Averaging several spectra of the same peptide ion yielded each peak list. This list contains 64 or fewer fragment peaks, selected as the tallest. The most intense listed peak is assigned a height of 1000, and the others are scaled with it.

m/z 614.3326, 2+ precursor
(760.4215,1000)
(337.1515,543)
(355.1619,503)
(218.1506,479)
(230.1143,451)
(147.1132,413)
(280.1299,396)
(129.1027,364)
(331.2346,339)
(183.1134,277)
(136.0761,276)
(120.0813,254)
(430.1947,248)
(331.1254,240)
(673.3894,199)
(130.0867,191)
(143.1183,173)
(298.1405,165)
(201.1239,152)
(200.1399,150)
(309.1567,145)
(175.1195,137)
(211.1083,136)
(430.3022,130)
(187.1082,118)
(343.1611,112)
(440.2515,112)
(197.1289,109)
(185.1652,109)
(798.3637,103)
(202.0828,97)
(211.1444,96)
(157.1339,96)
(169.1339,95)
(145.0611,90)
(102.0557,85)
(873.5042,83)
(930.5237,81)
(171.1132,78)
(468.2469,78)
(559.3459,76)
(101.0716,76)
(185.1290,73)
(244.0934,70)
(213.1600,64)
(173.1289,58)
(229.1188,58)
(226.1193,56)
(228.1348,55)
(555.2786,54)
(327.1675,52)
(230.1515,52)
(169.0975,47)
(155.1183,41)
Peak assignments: {"E immonium": 102.0557, "y1-18": 129.1027, "y1-17": 130.0867, "int GL-28": 143.1183, "int SG": 145.0611, "y1": 147.1132, "int IA-28": 157.1339, "int VS-18": 169.0975, "int GL": 171.1132, "a2": 183.1134, "int IA": 185.1290, "int VI-28": 185.1652, "int VS": 187.1082, "y2-18": 200.1399, "y2-17": 201.1239, "int SN": 202.0828, "b2": 211.1083, "int VI": 213.1600, "y2": 218.1506, "int EV": 229.1188, "int NE": 244.0934, "b3-18": 280.1299, "b3": 298.1405, "a4": 327.1675, "int SNE": 331.1254, "y3": 331.2346, "b4-18": 337.1515, "int NEV": 343.1611, "b4": 355.1619, "int SNEV": 430.1947, "y4": 430.3022, "a5": 440.2515, "b5": 468.2469, "b6": 555.2786, "y5": 559.3459, "y6": 673.3894, "y7": 760.4215, "b8": 798.3637, "y8": 873.5042, "y9": 930.5237}
Ranked matches:
  Q(pyro)VSGLSNEVIAK [very strong]
Modifications: cyclisation to pyroglutamate on Q1 | Elemental formula: C53H90N14O19 | Explained intensity: 80% | Backbone bonds with an ion: 10 of 11 | Source protein: tRNA uridine 5-carboxymethylaminomethyl modification enzyme MnmG (mnmG, P0A6U3) | Location: 578-589 | Protein's organism: Escherichia coli | Stretches of unproven order: Q1-V2

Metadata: organism=Escherichia coli. Peptide fragmentation: HCD.